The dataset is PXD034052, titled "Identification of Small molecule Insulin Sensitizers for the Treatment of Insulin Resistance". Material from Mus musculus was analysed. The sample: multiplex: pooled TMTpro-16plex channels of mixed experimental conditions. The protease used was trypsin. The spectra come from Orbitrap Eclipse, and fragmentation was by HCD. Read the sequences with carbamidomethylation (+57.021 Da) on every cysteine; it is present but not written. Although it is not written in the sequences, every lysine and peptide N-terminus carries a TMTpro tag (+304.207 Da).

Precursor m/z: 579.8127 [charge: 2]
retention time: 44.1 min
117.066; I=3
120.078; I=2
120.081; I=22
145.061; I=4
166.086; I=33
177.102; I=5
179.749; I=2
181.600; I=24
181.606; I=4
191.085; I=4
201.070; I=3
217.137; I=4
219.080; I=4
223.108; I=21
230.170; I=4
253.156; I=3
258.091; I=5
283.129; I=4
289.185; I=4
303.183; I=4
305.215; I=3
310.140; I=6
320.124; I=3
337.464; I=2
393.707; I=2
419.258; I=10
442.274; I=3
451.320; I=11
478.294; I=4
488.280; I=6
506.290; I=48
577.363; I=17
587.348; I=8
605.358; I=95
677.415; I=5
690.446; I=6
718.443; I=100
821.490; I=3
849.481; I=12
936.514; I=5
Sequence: NSVLMSGF
How sure: confident, 99%
Elemental formula: C45[13C]7H84N10[15N]2O15S
Monoisotopic mass: 1157.6075 Da
Precursor error: +2.9 ppm
Intensity explained: 82%
Cleavages seen: 7 of 7
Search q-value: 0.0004
Neutral mass: 1157.611 Da
Termini: one end was not made by the enzyme
Order not fixed by the main ion series: none
Assigned peaks:
- 117.066: int. SG-CO
- 120.081: imm. F
- 145.061: int. SG
- 166.086: y1
- 191.085: int. MS-CO
- 201.070: int. MS-H2O
- 219.080: int. MS
- 223.108: y2
- 305.215: cleaved tag
- 310.140: y3
- 419.258: b1
- 478.294: a2
- 488.280: b2-H2O
- 506.290: b2
- 577.363: a3
- 587.348: b3-H2O
- 605.358: b3
- 690.446: a4
- 718.443: b4
- 821.490: a5
- 849.481: b5
- 936.514: b6